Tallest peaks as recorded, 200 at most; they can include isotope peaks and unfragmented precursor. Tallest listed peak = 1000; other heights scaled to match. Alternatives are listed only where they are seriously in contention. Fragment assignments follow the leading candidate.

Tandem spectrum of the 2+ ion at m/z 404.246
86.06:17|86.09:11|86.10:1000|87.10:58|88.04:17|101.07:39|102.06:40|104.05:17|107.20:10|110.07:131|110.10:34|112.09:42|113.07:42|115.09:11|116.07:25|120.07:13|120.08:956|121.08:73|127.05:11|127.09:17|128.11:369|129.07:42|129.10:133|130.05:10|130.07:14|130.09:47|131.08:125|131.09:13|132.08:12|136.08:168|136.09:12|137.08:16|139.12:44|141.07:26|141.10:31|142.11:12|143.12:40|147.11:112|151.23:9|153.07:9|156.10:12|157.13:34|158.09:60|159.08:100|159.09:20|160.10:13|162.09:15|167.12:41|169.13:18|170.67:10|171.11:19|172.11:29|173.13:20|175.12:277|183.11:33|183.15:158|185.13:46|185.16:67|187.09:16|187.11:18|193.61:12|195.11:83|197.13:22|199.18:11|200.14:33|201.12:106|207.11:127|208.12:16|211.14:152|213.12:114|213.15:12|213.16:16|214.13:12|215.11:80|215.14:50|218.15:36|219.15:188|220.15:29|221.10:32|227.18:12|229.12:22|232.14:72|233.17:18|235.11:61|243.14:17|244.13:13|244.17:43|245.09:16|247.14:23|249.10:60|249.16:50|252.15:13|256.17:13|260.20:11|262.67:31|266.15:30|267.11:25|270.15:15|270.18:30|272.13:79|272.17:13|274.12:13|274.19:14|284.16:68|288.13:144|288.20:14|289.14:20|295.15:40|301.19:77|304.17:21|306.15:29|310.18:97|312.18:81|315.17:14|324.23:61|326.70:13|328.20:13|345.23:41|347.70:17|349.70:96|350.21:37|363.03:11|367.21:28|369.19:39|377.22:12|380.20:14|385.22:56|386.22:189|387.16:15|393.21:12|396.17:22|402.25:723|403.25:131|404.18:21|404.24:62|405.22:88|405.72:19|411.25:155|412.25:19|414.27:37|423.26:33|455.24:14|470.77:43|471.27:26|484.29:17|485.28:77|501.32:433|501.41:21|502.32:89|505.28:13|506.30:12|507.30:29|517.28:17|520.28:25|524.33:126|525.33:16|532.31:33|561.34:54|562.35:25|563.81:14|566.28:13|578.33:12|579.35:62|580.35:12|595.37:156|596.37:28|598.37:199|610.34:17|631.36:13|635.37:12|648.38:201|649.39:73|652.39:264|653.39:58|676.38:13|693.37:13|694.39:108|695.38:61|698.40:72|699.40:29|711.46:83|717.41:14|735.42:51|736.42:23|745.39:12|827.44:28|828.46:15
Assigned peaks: 175.12 -> y1 +R, 312.18 -> y2 +H, 411.25 -> y3 +V, 524.33 -> y4 +L, 262.67 -> y4^2+, 595.37 -> y5 +A, 652.39 -> y6 +G, 326.70 -> y6^2+, 156.10 -> b1 +[Acetyl]-L, 213.12 -> b2 +G, 284.16 -> b3 +A, 158.09 -> y1-NH3, 295.15 -> y2-NH3, 635.37 -> y6-NH3, 195.11 -> b2-H2O, 266.15 -> b3-H2O, 128.11 -> a1, 185.13 -> a2, 256.17 -> a3, 86.10 -> L/I immonium, 110.07 -> H immonium, 112.09 -> R-NH3 immonium, 87.10 -> L/I immonium M+1, 214.13 -> b2 M+1, 412.25 -> y3 M+1, 596.37 -> y5 M+1, 653.39 -> y6 M+1
Best match: [Acetyl]-LGALVHR
Confidence in the match: 85%
Modified residues: acetylation on the N-terminus
Formula: C36H62N12O9
Explained intensity: 28%
Bond coverage: 6 of 6
Taxon: Bombyx mori
Observed mass: 806.477 Da

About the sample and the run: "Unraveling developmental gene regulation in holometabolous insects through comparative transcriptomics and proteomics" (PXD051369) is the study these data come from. This sample is of Bombyx mori origin. Proteolysis was carried out with trypsin. Spectra from Orbitrap Exploris 480, fragmentation method HCD.